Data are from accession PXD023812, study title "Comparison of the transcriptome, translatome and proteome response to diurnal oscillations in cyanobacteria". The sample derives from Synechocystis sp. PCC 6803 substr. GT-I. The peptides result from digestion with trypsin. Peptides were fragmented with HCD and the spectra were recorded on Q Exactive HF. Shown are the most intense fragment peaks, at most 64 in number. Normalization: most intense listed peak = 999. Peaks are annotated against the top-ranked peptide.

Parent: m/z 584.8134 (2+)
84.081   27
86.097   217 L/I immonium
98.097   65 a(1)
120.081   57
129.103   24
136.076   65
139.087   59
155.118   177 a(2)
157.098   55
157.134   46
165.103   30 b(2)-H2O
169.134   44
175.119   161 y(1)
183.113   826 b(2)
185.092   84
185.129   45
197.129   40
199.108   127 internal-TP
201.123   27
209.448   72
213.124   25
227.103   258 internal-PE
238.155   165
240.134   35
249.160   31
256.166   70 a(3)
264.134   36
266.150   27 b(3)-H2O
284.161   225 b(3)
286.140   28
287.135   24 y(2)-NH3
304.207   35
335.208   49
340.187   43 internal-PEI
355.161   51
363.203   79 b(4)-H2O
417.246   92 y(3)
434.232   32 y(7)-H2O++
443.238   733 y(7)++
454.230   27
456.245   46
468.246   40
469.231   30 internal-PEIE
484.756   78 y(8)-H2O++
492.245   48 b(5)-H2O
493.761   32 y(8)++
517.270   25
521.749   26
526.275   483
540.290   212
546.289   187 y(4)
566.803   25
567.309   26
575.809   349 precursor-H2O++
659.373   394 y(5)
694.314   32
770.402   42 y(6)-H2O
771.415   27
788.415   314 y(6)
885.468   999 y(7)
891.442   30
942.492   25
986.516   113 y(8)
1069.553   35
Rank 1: (+26)-VGTPEIEIER - leaning
Observed mass: 1167.612 Da